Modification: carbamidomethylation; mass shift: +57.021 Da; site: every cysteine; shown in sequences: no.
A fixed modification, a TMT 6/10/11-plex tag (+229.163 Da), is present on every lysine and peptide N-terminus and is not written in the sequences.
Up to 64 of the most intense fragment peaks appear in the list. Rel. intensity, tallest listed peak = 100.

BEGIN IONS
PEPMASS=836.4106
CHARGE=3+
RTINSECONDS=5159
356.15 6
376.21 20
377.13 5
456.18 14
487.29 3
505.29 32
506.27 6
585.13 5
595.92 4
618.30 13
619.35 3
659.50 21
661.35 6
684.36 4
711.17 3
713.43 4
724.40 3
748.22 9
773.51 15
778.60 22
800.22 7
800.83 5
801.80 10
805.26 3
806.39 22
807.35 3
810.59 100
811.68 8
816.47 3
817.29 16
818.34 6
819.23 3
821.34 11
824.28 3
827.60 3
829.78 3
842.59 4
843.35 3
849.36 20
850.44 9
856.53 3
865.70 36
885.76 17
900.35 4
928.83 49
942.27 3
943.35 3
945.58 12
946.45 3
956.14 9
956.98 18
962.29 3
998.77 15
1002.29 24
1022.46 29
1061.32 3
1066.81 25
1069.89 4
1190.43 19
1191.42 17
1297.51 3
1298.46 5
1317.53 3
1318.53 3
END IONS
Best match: GESSASSPEEPEEIACLEK
ID confidence: 99%
Error: -2.0 ppm
Annotation: 865.70 (b(15)++); 505.29 (y(2)+); 1066.81 (b(18)++); 659.50 (y(9)++); 376.21 (y(1)+); 849.36 (y(5)+); 1190.43 (b(10)+); 1191.42 (b(10)+ isotope); 817.29 (b(7)-H2O+); 773.51 (b(13)++); 618.30 (y(3)+); 945.58 (b(16)++); 821.34 (b(14)-H2O++ or b(14)-NH3++); 850.44 (y(5)+ isotope); 748.22 (b(6)+); 818.34 (b(7)-H2O+ isotope); 506.27 (y(2)+ isotope); 661.35 (b(5)+); 377.13 (y(1)+ isotope); 595.92 (b(10)++); 487.29 (y(2)-H2O+); 1061.32 (b(9)+); 1318.53 (y(9)+ isotope); 1317.53 (y(9)+); 829.78 (b(14)++); 619.35 (y(3)+ isotope)

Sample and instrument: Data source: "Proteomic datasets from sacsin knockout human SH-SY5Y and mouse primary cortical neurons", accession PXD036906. The sample material stems from Mus musculus. Digestion was done with trypsin. The fragmentation method was CID. Fragment tolerance: 0.5 m/z.